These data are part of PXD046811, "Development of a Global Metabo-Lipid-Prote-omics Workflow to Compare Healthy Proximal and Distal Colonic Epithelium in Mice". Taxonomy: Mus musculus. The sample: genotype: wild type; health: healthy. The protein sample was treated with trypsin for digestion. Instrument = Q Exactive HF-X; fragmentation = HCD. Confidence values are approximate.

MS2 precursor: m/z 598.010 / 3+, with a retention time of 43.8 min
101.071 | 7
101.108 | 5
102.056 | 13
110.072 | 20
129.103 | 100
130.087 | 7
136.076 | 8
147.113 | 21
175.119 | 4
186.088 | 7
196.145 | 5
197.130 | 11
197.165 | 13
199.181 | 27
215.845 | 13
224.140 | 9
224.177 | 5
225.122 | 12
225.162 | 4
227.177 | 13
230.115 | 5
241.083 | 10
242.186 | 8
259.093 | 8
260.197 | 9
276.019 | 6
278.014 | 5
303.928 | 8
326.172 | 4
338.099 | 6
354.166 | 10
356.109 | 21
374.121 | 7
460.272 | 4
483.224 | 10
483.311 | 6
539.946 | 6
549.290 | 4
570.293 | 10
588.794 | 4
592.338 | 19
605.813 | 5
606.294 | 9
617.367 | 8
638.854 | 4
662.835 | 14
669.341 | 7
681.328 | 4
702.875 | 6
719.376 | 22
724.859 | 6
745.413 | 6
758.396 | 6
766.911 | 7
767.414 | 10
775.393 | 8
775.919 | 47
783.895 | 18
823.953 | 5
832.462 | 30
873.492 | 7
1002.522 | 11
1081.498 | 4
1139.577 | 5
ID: KLLINAHEQQTQQLK
ID confidence: 99%
Share of listed intensity explained: 64%; Bond coverage: 13 of 14; Taxon: Mus musculus; Measured neutral mass: 1791.008 Da
Peaks accounted for: imm. Q = 101.071, a1 = 101.108, imm. E = 102.056, imm. H = 110.072, y1-18 = 129.103, y1-17 = 130.087, y1 = 147.113, internal NA = 186.088, internal LL-28 = 199.181, b2-18 = 224.177, b2-17 = 225.162, internal LL = 227.177, internal QT = 230.115, b2 = 242.186, y2 = 260.197, b8^2+ = 460.272, y9^2+ = 570.293, precursor-17^3+ = 592.338, y10^2+ = 605.813, y5 = 617.367, b11^2+ = 638.854, y11^2+ = 662.835, y12^2+ = 719.376, y6 = 745.413, b13-17^2+ = 758.396, b13^2+ = 766.911, y13-17^2+ = 767.414, y13^2+ = 775.919, y14-17^2+ = 823.953, y14^2+ = 832.462, y8 = 1002.522, y9 = 1139.577